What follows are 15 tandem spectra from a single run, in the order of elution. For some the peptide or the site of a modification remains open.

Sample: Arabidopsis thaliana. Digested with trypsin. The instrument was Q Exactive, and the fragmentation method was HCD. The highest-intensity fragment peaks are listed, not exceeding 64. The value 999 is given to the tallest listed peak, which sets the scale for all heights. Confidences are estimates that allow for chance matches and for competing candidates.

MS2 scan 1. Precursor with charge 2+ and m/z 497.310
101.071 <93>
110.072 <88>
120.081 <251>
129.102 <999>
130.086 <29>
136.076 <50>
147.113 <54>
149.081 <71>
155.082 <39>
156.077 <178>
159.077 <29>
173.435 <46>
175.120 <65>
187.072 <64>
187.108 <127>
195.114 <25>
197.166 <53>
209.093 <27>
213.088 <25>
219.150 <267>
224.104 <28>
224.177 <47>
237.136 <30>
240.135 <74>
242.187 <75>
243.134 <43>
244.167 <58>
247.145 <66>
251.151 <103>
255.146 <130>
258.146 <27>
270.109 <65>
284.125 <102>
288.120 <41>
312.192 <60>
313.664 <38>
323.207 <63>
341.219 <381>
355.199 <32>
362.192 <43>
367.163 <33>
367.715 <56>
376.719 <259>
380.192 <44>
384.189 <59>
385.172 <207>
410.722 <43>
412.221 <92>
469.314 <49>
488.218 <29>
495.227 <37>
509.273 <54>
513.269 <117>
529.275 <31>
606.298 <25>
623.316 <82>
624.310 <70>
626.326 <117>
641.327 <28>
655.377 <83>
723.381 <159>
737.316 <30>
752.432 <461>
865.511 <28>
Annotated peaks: y1 147.113, y2 244.167, y3 341.219, y4 469.314, y6 655.377, y7 752.432, y7^2 376.719, y8 865.511, b2 242.187, y1-H2O 129.102, y1-NH3 130.086, y3-H2O 323.207, y7-H2O^2 367.715, b2-H2O 224.177, internal PGE 284.125, internal EKP 355.199, internal PGEK 412.221, internal PGEKP 509.273
Rank 1: KLPGEKPPK
Confidence in the match: near certain, 99%
Next best: nothing close
Modified residues: none
Another precursor seems to contribute: DGPPPPEQR, 2+, precursor 496.74. Ions: y1 175.120, b3 270.109, b4 367.163, y4 529.275, y5 626.326, y6 723.381

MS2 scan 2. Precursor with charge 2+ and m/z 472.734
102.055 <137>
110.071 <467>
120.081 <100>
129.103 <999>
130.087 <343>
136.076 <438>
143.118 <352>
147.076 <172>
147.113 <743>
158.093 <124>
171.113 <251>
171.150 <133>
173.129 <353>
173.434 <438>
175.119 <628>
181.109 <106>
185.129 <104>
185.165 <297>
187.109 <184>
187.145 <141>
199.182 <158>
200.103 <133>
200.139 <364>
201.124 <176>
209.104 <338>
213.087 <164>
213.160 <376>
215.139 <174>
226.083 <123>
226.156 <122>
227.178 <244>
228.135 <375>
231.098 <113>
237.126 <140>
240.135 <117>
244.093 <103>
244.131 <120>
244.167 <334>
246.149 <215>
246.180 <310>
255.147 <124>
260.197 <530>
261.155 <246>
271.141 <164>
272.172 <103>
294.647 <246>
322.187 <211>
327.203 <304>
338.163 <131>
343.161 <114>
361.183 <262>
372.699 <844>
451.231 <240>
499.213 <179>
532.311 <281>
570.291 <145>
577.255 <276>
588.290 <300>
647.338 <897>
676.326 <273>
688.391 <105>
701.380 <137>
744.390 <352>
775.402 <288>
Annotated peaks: y1 175.119, y2 322.187, y3 451.231, y4 588.290, y4^2 294.647, y5 701.380, b2 244.093, y1-NH3 158.093, b2-H2O 226.083, a1 102.055, imm(H) 110.071, imm(F) 120.081
Rank 1: ENLHEFR
Confidence in the match: very likely, 95%
Next best: nothing close
Modified residues: none | Protein's organism: Arabidopsis thaliana

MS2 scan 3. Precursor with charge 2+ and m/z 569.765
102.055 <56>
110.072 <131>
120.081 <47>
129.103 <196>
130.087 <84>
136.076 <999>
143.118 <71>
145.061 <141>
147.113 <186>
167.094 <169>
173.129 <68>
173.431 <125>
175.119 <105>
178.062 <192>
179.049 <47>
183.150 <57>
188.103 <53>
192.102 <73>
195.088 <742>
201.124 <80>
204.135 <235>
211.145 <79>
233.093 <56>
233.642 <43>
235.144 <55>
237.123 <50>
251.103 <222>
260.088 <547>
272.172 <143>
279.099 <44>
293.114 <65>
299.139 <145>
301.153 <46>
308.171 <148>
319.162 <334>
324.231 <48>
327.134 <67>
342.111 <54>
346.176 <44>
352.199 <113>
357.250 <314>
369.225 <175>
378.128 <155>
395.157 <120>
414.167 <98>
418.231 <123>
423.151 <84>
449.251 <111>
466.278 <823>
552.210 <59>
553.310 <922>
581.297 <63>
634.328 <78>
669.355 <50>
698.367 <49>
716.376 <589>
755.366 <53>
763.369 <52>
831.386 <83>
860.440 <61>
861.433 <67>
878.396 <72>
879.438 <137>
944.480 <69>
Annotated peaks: y1 175.119, y2 272.172, y3 369.225, y4 466.278, y5 553.310, y6 716.376, y7 879.438, b2 145.061, b3 260.088, b4 423.151, y3-NH3 352.199, y4-NH3 449.251, y6-H2O 698.367, y7-H2O 861.433, a4 395.157, internal YS-H2O 233.093, internal YS 251.103, internal DY 279.099, internal YY-CO 299.139, internal YY 327.134, internal YYS 414.167, imm(Y) 136.076
Rank 1: SGDYYSPPPR
Confidence in the match: near certain, 99%
Next best: nothing close
Modified residues: none

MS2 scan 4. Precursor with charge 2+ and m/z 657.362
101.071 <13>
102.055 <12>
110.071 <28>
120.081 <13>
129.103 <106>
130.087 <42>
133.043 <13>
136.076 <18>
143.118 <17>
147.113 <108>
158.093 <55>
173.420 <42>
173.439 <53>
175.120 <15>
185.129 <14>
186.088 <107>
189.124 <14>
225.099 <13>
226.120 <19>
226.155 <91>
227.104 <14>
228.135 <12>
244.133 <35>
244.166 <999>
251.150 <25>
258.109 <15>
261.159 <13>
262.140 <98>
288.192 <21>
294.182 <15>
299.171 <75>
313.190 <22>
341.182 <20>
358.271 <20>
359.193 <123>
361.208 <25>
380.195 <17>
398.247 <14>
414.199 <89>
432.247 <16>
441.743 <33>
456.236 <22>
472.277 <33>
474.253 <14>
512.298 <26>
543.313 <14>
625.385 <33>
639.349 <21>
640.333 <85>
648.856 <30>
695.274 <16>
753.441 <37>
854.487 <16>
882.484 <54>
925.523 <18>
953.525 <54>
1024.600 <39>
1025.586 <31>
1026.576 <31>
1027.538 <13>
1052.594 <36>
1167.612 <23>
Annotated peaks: y1 147.113, y2 262.140, y3 361.208, y4 432.247, b3 398.247, b4 512.298, b5 625.385, b5^2 313.190, b6 753.441, b7 882.484, b7^2 441.743, b8 953.525, b9 1052.594, b10 1167.612, y1-H2O 129.103, y1-NH3 130.087, y2-H2O 244.133, a7 854.487, a8 925.523, prec-NH3^2 648.856, imm(Q) 101.071, imm(E) 102.055
Rank 1: RIQNLQEAVDK
Confidence in the match: near certain, 99%
Next best: nothing close
Modified residues: none

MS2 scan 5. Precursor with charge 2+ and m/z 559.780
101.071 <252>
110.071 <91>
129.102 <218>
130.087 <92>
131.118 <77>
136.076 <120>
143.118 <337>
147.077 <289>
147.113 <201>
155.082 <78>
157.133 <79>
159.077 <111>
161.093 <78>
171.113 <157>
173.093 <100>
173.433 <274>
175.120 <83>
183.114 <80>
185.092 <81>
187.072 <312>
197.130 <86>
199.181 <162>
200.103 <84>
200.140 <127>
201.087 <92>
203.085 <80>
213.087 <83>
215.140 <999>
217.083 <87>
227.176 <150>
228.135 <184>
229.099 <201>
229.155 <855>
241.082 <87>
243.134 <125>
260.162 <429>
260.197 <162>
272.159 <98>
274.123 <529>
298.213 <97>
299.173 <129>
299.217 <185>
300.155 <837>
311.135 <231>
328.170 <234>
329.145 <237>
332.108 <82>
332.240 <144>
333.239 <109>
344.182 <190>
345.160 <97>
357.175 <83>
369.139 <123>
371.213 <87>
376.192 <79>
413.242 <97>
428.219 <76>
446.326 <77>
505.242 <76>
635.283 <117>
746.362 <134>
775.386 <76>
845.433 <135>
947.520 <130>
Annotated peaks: y1 147.113, y2 260.197, y6 746.362, y7 845.433, b2 274.123, y1-H2O 129.102, y1-NH3 130.087
Rank 1: IC(+57.02)VENENLK
Confidence in the match: very likely, 90%
Next best: nothing close
Modified residues: carbamidomethylation on C2

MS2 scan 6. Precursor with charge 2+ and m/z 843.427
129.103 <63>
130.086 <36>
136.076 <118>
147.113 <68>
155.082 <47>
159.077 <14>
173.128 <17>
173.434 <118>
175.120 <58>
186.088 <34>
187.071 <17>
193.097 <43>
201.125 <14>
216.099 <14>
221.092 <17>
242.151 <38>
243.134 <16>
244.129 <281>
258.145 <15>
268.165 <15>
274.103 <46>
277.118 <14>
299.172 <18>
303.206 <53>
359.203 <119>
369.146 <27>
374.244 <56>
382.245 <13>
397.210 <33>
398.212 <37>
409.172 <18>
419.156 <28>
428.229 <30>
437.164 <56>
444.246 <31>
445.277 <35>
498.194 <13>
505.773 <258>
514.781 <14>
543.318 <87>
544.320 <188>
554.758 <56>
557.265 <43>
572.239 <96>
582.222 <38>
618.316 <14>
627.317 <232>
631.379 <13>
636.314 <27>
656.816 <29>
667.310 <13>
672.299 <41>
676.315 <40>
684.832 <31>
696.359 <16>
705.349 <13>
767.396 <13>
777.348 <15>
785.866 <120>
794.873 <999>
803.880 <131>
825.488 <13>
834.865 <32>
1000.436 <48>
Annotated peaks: y1 147.113, y3 303.206, y4 374.244, y5 445.277, b5 557.265, b6 672.299, b9 1000.436, b12^2 656.816, y1-NH3 130.086, a2 129.103, a3 258.145
Rank 1: GVERDDAEQLQAAGVK
Confidence in the match: very likely, 90%
Next best: nothing close
Modified residues: none

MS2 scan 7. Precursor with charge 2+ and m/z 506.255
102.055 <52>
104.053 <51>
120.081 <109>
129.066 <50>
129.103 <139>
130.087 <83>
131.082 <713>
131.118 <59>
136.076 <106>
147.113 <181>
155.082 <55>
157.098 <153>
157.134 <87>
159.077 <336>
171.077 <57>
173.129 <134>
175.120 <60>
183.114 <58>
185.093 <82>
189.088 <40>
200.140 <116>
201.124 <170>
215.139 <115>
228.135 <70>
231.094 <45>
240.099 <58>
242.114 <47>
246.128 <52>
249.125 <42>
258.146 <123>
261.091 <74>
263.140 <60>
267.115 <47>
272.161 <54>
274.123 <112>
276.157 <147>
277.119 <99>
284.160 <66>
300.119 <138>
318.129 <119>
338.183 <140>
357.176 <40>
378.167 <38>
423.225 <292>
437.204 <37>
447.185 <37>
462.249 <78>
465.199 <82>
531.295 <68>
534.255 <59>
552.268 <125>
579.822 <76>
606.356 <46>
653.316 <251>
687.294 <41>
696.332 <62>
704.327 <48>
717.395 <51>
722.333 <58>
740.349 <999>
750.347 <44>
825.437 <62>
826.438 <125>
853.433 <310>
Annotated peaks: y1 147.113, y2 276.157, y3 423.225, y4 552.268, y5 653.316, y6 740.349, y7 853.433, b2 159.077, b3 272.161, y1-H2O 129.103, y1-NH3 130.087, y2-H2O 258.146, y4-H2O 534.255, y6-H2O 722.333, a2 131.082, internal ST-H2O 171.077, internal IS-CO 173.129, internal IS-H2O 183.114, internal ST 189.088, internal IS 201.124, internal EF-CO 249.125, internal EF 277.119, internal STE-H2O 300.119, internal STE 318.129, internal TEF 378.167, internal STEF 465.199, imm(E) 102.055, imm(F) 120.081
Rank 1: SAISTEFEK
Confidence in the match: near certain, 99%
Next best: nothing close
Modified residues: none

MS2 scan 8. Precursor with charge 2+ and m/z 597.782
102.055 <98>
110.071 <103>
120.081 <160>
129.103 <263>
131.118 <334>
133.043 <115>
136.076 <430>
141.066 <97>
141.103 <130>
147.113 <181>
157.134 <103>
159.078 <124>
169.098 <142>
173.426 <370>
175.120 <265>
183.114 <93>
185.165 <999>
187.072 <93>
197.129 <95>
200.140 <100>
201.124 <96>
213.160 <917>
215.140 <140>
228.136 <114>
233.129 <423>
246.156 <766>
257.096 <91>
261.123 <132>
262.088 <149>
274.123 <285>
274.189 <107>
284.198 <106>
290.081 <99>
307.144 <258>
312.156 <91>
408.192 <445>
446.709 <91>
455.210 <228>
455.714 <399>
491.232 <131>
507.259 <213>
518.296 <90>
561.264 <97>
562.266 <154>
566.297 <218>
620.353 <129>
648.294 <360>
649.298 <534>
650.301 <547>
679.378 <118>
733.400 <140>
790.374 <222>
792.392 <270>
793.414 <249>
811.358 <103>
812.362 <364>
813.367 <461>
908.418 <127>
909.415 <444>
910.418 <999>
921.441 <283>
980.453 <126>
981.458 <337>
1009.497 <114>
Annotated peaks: y1 147.113, y2 307.144, y3 408.192, y4 507.259, y7 792.392, y8 921.441, b2 274.123, y1-H2O 129.103, imm(E) 102.055, imm(C(cam)) 133.043
Rank 1: LC(+57.02)EGDIVTC(+57.02)K
Confidence in the match: very likely, 90%
Next best: nothing close
Modified residues: carbamidomethylation on C2 and carbamidomethylation on C9
Another precursor seems to contribute: VLAPYSAEDAR, 2+, precursor 596.31. Ions: y1 175.120, b2 213.160, y2 246.156, b3 284.198, y5 561.264, y6 648.294, y7 811.358, y8 908.418

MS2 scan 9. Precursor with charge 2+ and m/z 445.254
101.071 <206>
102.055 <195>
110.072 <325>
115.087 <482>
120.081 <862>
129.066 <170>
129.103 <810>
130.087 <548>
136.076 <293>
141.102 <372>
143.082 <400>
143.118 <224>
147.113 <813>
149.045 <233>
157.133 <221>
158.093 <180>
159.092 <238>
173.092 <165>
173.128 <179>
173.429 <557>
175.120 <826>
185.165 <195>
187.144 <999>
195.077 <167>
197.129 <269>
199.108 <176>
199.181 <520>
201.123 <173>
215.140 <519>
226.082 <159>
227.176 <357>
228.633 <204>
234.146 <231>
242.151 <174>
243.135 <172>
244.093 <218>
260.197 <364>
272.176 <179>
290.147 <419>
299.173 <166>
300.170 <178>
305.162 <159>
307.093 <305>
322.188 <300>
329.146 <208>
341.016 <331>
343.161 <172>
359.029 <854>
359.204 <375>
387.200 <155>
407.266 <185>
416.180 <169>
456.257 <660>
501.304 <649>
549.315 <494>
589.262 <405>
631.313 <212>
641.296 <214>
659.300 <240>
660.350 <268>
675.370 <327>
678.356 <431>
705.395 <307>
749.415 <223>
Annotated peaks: y1 147.113, y2 234.146, y6 675.370, b2 215.140, y1-H2O 129.103, y1-NH3 130.087, b2-H2O 197.129, a2 187.144
Rank 1: TLVDNLSK
Confidence in the match: very likely, 90%
Next best: nothing close
Modified residues: none | Protein's organism: Arabidopsis thaliana

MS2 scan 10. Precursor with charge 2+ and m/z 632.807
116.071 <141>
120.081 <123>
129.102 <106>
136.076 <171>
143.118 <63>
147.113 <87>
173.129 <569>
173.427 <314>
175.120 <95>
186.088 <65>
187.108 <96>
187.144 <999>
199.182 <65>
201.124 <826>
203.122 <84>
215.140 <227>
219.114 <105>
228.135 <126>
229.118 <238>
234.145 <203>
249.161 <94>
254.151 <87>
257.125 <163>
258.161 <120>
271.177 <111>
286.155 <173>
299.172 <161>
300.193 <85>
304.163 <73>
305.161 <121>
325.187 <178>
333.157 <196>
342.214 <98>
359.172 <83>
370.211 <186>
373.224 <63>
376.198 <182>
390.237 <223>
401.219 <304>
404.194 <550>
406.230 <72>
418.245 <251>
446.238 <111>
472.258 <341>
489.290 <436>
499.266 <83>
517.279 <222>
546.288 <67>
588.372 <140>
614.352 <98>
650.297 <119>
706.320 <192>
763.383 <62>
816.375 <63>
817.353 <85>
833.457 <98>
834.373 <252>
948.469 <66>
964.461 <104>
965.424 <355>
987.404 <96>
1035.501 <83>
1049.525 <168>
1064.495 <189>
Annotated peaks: y1 175.120, y2 304.163, y4 546.288, y5 706.320, y6 834.373, y7 965.424, y8 1064.495, b2 201.124, b3 300.193, y2-H2O 286.155, y6-H2O 816.375, y6-NH3 817.353, a2 173.129, internal IVMQ 472.258
Rank 1: SIVMQC(+57.02)LEER
Confidence in the match: near certain, 99%
Next best: nothing close
Modified residues: carbamidomethylation on C6

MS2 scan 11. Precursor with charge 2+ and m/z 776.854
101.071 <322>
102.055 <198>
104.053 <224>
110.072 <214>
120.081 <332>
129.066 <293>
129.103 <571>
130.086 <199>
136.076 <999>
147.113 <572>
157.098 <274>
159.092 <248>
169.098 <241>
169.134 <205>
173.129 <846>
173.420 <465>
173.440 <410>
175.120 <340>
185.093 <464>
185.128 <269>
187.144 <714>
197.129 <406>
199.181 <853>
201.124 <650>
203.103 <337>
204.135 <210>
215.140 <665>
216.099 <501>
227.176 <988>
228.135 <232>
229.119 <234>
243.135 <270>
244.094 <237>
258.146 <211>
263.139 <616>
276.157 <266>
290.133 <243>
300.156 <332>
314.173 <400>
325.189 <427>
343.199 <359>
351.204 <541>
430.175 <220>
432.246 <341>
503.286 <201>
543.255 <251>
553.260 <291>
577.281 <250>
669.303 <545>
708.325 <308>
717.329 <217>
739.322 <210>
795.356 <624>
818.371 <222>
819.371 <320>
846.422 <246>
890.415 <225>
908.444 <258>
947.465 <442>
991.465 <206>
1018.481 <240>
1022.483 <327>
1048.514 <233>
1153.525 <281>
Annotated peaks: y1 147.113, y2 276.157, y5 577.281, y6 708.325, y7 795.356, y8 908.444, y9 1022.483, y10 1153.525, y12^2 669.303, b2 216.099, y1-H2O 129.103, y1-NH3 130.086, y2-H2O 258.146, y13-H2O^2 717.329, internal NPSM 430.175, imm(E) 102.055, imm(M) 104.053
Rank 1: TNPSMNLSMSDVEK
Confidence in the match: near certain, 99%
Next best: nothing close
Modified residues: none

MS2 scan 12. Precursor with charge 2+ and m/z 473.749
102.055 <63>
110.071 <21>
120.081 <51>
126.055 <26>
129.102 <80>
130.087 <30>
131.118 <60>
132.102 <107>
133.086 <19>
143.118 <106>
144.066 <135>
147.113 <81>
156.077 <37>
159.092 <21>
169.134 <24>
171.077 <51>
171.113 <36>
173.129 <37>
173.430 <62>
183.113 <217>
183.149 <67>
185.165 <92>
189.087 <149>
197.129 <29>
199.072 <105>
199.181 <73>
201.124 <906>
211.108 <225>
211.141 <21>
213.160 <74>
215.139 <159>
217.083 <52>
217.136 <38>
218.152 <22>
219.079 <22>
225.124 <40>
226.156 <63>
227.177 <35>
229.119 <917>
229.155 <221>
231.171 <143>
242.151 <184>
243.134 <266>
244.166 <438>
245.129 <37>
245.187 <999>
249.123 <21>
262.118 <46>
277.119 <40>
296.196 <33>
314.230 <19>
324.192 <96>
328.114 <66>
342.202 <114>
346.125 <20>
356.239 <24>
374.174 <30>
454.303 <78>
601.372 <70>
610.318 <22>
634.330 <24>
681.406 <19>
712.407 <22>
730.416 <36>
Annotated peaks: y1 147.113, y2 244.166, y4 454.303, y5 601.372, y6 730.416, b2 217.083, b3 346.125, y1-H2O 129.102, y1-NH3 130.087, y2-H2O 226.156, y6-H2O 712.407, b2-H2O 199.072, b3-H2O 328.114, a2 189.087, imm(E) 102.055, imm(F) 120.081
Rank 1: DTEFPIPK
Confidence in the match: near certain, 99%
Next best: nothing close
Modified residues: none | Protein's organism: Arabidopsis thaliana

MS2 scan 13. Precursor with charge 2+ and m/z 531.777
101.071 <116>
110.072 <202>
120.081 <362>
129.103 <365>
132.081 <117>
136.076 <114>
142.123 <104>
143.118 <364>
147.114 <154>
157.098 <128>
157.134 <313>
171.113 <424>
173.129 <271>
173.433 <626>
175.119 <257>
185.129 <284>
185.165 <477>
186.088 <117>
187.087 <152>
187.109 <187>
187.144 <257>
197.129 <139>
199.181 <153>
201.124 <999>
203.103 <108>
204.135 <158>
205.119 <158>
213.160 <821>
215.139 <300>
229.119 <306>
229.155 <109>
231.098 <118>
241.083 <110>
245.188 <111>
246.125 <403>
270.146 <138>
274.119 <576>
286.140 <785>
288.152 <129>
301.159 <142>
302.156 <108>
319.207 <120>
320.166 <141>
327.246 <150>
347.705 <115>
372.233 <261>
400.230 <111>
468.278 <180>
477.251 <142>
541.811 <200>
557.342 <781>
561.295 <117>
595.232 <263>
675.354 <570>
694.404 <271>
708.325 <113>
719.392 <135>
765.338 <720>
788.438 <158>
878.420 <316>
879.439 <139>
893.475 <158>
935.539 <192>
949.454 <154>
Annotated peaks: y1 175.119, y4 595.232, y5 708.325, y6 765.338, y7 878.420, y8 949.454, b2 185.129, a2 157.134
Rank 1: LALGLC(+57.02)EMR
Confidence in the match: very likely, 90%
Next best: nothing close
Modified residues: carbamidomethylation on C6

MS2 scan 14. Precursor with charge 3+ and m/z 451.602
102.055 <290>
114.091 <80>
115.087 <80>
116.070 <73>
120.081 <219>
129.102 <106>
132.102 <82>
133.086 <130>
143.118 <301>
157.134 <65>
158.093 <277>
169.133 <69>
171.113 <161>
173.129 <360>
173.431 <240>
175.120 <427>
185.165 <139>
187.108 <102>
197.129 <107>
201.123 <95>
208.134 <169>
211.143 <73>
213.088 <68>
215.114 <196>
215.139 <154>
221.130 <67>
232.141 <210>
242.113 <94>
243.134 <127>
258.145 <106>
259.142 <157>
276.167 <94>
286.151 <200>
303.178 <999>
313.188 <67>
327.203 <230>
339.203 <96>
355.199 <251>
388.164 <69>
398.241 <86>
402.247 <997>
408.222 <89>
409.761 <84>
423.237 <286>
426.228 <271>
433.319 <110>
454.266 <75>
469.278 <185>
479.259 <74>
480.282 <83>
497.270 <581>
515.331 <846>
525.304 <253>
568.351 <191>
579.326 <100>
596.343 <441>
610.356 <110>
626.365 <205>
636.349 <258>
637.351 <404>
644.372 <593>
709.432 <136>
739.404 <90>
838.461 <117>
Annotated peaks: y1 175.120, y2 232.141, y3 303.178, y4 402.247, y5 515.331, y6 644.372, b2 197.129, b5 454.266, b6 525.304, b7 596.343, b8 709.432, b9 838.461, y1-NH3 158.093, y2-NH3 215.114, y3-NH3 286.151, y6-H2O 626.365, a2 169.133, internal GL-CO 143.118, internal GL 171.113, internal IE-CO 215.139, internal PSG 242.113, internal IE 243.134, internal SGL 258.145, internal GLAA 313.188, internal PSGL 355.199, internal PSGLAA 497.270, imm(E) 102.055
Rank 1: VPSGLAAIELVAGR
Confidence in the match: near certain, 99%
Next best: nothing close
Modified residues: none

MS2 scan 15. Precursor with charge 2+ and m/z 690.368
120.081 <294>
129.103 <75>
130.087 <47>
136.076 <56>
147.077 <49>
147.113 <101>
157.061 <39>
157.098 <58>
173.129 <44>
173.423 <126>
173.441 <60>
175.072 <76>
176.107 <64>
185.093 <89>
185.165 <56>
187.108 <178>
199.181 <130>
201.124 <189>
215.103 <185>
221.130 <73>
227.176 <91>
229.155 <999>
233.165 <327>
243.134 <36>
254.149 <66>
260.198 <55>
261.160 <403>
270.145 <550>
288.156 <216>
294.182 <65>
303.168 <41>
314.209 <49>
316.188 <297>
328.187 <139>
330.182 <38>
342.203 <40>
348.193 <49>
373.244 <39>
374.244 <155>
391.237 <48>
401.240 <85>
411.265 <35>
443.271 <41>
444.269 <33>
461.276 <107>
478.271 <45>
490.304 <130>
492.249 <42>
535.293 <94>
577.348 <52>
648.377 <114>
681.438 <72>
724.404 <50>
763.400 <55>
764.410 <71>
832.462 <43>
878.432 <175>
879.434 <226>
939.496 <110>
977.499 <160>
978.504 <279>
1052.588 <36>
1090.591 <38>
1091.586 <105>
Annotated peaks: y1 147.113, y4 492.249, y7 832.462, y1-H2O 129.103, y1-NH3 130.087, a2 221.130, imm(F) 120.081
Rank 1: FTDALNLIDVMK
Confidence in the match: likely, 70%
Next best: nothing close